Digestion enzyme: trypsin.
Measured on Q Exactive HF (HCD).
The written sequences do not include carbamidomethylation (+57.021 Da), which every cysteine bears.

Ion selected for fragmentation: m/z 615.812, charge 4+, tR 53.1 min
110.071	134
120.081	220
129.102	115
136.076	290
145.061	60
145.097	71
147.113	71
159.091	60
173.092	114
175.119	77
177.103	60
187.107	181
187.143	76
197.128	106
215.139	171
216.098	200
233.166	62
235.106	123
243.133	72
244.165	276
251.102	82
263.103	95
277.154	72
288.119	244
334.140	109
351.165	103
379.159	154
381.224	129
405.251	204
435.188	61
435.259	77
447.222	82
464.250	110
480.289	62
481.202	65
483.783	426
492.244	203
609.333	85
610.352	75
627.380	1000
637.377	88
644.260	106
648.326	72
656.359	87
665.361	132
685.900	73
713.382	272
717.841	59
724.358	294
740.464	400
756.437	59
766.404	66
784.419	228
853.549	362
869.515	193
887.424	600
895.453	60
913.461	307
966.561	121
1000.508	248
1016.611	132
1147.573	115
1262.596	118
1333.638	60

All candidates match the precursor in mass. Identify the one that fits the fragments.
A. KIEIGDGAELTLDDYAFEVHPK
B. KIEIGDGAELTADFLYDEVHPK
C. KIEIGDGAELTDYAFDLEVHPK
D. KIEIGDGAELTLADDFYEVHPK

Option B.

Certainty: firm, 99%
Fragment matches: 147.113: y1 | 244.165: y2 | 381.224: y3 | 480.289: y4 | 609.333: y5 | 724.358: y6 | 887.424: y7 | 1000.508: y8 | 1147.573: y9 | 1262.596: y10 | 1333.638: y11 | 717.841: y12(2+) | 656.359: b6 | 713.382: b7 | 784.419: b8 | 913.461: b9 | 129.102: y1-18 | 492.244: y8-17(2+) | 766.404: b8-18 | 895.453: b9-18 | 648.326: b13-18(2+) | 288.119: TAD internal | 334.140: ADF internal | 435.188: TADF internal | 447.222: ADFL internal | 481.202: DEVH internal | 110.071: immonium H | 120.081: immonium F | 136.076: immonium Y
Apparently also in the isolation window: SGAYLIPLLER/2 at m/z 616.36, with 145.061: b2 | 175.119: y1 | 216.098: b3 | 379.159: b4 | 627.380: y5 | 740.464: y6 | 853.549: y7 | 1016.611: y8